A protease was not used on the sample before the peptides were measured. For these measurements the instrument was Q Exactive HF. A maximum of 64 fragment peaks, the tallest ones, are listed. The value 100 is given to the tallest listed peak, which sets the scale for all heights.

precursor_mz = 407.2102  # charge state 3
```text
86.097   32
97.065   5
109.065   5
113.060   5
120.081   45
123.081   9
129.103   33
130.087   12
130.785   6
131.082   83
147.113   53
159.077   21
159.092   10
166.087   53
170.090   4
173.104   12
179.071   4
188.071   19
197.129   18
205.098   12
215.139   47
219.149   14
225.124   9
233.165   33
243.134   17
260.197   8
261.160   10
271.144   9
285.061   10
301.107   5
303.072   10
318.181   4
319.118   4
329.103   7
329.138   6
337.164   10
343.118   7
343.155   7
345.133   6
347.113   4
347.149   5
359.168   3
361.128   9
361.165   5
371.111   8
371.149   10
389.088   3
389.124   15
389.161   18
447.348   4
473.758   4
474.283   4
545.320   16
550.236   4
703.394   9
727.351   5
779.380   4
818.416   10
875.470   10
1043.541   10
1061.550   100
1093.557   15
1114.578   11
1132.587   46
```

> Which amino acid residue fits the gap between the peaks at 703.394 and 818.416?
The difference is 115.022, which corresponds to aspartate (D), residue mass 115.027.

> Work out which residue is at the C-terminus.
Tryptophan, W.

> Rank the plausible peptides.
SASRDGTARLW (99%)

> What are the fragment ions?
205.098 = y1; 318.181 = y2; 474.283 = y3; 545.320 = y4; 703.394 = y6; 818.416 = y7; 1061.550 = y9; 1132.587 = y10; 159.077 = b2; 1043.541 = y9-H2O; 1114.578 = y10-H2O; 131.082 = a2; 359.168 = internal SRD; 86.097 = immonium L/I; 159.092 = immonium W

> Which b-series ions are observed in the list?
b2.

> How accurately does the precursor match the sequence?
We calculate m/z 407.2108, so the error is -1.4 ppm.

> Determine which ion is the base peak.
m/z 1061.550 represents y9, namely the last 9 residues (SRDGTARLW), charge 1+.